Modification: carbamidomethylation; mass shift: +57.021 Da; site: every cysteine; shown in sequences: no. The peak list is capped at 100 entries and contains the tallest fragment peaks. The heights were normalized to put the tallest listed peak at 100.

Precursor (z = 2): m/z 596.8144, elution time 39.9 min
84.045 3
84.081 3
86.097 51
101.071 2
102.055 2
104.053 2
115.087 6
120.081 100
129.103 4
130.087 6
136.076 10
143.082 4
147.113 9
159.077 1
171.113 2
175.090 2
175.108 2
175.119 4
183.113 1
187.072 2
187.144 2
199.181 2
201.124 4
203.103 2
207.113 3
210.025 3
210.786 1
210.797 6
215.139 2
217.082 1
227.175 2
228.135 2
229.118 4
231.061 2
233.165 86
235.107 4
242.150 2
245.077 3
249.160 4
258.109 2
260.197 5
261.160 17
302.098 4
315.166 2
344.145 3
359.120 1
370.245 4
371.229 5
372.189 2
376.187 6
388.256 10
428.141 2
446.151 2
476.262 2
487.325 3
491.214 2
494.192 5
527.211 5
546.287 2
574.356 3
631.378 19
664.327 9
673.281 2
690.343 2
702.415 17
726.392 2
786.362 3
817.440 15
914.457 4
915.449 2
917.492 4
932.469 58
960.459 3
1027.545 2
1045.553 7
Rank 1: FLN[Deamidated]DAGSVQLK
Chance of being right: 99%
Modifications: deamidation on N3; Chemical formula: C53H85N13O18; Calculated monoisotopic mass: 1191.6136 Da; Intensity explained: 80%; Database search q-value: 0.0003
Fragment annotation: 147.11 [y1], 260.20 [y2], 388.26 [y3], 487.33 [y4], 574.36 [y5], 631.38 [y6], 702.42 [y7], 817.44 [y8], 932.47 [y9], 1045.55 [y10], 261.16 [b2], 376.19 [b3], 491.21 [b4], 129.10 [y1-H2O], 130.09 [y1-NH3], 370.25 [y3-H2O], 371.23 [y3-NH3], 914.46 [y9-H2O], 915.45 [y9-NH3], 1027.55 [y10-H2O], 233.17 [a2], 159.08 [int DA-CO], 187.07 [int DA], 201.12 [int LN[Deamidated]-CO], 228.14 [int VQ], 229.12 [int LN[Deamidated]], 231.06 [int N[Deamidated]D], 242.15 [int QL], 302.10 [int N[Deamidated]DA], 315.17 [int SVQ], 344.15 [int LN[Deamidated]D], 359.12 [int N[Deamidated]DAG], 372.19 [int GSVQ], 84.05 [imm Q-NH3], 84.08 [imm K-NH3], 86.10 [imm L/I], 101.07 [imm Q], 120.08 [imm F]

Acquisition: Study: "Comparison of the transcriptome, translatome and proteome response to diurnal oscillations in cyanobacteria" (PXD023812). Sampled organism(s): Synechocystis sp. PCC 6803 substr. GT-I. Sample conditions: strain: PCC 6803 substrain GT-I; material: cells; medium: BG-11; setting: turbidostat photobioreactor, artificial day-night light regime, 7% CO2. Enzyme used for proteolysis: trypsin. Note that the data were acquired on Q Exactive HF with HCD fragmentation.